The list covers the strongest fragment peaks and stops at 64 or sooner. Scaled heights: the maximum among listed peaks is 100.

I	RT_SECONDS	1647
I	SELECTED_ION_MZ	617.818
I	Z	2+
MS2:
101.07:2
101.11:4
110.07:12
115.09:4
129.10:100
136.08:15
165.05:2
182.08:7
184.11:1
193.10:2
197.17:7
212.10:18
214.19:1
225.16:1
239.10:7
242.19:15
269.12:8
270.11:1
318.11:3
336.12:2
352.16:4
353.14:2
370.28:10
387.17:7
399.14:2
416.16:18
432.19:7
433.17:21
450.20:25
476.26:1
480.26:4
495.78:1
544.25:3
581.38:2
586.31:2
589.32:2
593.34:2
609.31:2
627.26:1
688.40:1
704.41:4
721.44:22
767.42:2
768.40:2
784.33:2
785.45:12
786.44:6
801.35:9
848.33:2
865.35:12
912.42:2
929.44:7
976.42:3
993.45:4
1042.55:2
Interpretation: KIKPNGM[Oxidation]PNGY 0.99
Molecular formula: C54H87N15O16S | Calculated mass: 1233.6176 Da | Backbone bonds with an ion: 7 of 10 | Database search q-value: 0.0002 | Protein's organism: Homo sapiens | Observed mass: 1233.621 Da | Residues the ladder does not order: K1-I2, P4-N5, G6-M7
What each peak is:
y4: 450.20
b7-CH4SO: 721.44
y4-NH3: 433.17
internal-PNGM[Oxidation]: 416.16
b2: 242.19
immonium Y: 136.08
y8: 865.35
b3: 370.28
internal-PNG: 269.12
y1: 182.08
y9-CH4SO: 929.44
y4-H2O: 432.19
y2: 239.10
a1: 101.11
y9: 993.45
y9-NH3: 976.42
y8-NH3: 848.33
b7-H2O: 767.42
y3: 353.14
b5: 581.38
b7-NH3: 768.40
y3-NH3: 336.12
prec-NH3 2+: 609.31
internal-PNGM[Oxidation]PN: 627.26
b2-NH3: 225.16
a2: 214.19

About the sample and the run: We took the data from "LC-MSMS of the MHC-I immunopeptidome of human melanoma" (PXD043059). The biological material was derived from Homo sapiens. Sample details: extract: MHC class I immunoprecipitated peptides. Data were acquired on peptides that had not been treated with a protease. The instrument used was orbitrap.